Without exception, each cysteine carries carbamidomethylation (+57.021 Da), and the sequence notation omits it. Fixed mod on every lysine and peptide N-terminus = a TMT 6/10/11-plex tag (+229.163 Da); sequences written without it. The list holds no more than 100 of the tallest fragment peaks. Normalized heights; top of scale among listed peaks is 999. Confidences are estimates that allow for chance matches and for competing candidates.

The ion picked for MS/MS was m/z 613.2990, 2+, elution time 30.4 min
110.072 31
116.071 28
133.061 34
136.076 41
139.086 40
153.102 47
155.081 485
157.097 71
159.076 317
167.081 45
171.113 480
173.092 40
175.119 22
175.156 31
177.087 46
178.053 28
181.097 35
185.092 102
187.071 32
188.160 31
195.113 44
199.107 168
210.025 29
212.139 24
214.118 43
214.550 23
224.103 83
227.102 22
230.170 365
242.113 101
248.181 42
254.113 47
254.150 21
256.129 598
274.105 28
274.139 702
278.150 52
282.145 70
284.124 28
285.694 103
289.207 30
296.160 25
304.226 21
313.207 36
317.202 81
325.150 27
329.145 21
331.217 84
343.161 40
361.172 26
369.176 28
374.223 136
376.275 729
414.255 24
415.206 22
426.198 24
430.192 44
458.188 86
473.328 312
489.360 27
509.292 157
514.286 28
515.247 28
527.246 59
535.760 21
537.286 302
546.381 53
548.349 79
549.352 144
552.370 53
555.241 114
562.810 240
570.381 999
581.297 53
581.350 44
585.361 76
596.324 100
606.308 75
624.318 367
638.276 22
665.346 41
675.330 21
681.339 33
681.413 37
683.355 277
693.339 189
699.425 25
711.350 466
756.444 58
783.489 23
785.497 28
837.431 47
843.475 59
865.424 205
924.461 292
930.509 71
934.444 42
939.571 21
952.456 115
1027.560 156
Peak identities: 274.139 -> y3 | 256.129 -> y3-H2O | 711.350 -> b5 | 624.318 -> b4 | 230.170 -> whole tag | 159.076 -> y2-H2O | 537.286 -> b3 | 924.461 -> a8 | 683.355 -> a5 | 865.424 -> b7 | 693.339 -> b5-H2O | 509.292 -> a3 | 374.223 -> b2 | 952.456 -> b8 | 242.113 -> SPG internal | 596.324 -> a4 | 224.103 -> SPG-H2O internal | 317.202 -> b1 | 606.308 -> b4-H2O | 837.431 -> a7 | 177.087 -> y2 | 934.444 -> b8-H2O | 136.076 -> immonium Y | 343.161 -> y4-H2O | 289.207 -> a1 | 515.247 -> y6 | 361.172 -> y4 | 329.145 -> SSPG internal
Assignment: SGYSSPGSPGT
Reliability: 0.99
Molecular formula: C49[13C]4H81N12[15N]O20; Monoisotopic mass: 1224.5825 Da; Mass error: +0.7 ppm; Intensity explained: 45%; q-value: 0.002; Organism: Homo sapiens; Precursor neutral mass: 1224.583 Da; Order not shown by the fragments: P6-G7, G10-T11

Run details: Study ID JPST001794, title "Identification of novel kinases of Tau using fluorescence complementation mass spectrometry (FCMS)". This sample is of Homo sapiens origin. Sample details: treatment: in vitro phosphorylation by ZAP70. Protein cleavage by trypsin.